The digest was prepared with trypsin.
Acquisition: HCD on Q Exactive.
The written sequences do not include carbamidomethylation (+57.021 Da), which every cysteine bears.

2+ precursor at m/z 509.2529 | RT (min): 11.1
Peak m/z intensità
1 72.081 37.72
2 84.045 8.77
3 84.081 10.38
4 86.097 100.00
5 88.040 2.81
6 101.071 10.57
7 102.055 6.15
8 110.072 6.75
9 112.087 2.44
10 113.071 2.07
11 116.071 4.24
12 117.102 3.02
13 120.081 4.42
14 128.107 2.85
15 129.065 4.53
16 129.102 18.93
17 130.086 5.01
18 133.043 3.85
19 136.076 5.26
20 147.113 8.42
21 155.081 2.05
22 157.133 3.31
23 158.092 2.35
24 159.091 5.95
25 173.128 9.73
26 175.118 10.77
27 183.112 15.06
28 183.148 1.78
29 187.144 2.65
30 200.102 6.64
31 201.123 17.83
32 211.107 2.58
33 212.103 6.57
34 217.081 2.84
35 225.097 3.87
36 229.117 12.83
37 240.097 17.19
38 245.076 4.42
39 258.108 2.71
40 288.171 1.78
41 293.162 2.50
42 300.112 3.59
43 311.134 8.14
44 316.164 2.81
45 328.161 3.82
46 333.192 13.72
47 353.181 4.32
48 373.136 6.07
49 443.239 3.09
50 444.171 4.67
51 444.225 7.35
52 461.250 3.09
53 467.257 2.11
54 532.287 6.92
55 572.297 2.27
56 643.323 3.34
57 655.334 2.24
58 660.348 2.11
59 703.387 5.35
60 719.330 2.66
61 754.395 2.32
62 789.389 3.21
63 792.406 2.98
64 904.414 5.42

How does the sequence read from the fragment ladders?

Converting the precursor at m/z 509.2529 (2+) to neutral mass gives 1016.491 Da.

y series (read from the C-terminus; start 19.018, water plus a proton):
y1 147.113: +128.095 = K
y2 333.192: +186.079 = W
y3 461.250: +128.058 = Q
y4 532.287: +71.037 = A
y5 660.348: +128.061 = Q
y6 789.389: +129.041 = E
y7 904.414: +115.025 = D
Last y ion to MH+: 113.08 = L/I

The assignment is LDEQAQWK, and calculation gives its mass as 1016.493 Da. The ladders do not distinguish L from I.

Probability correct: 0.99
Peak assignments: immonium E-H2O = 84.045, immonium K-NH3 = 84.081, immonium L/I = 86.097, immonium D = 88.040, immonium Q = 101.071, immonium E = 102.055, y1-H2O = 129.102, y1-NH3 = 130.086, y1 = 147.113, immonium W = 159.091, int. QA = 200.102, a2 = 201.123, b2-H2O = 211.107, int. DE-CO = 217.081, b2 = 229.117, int. EQ-H2O = 240.097, int. DE = 245.076, int. EQ = 258.108, y2-NH3 = 316.164, int. QAQ = 328.161, y2 = 333.192, int. DEQ = 373.136, y3-H2O = 443.239, int. DEQA = 444.171, y3-NH3 = 444.225, y3 = 461.250, y4 = 532.287, y5-NH3 = 643.323, y5 = 660.348, y6 = 789.389, y7 = 904.414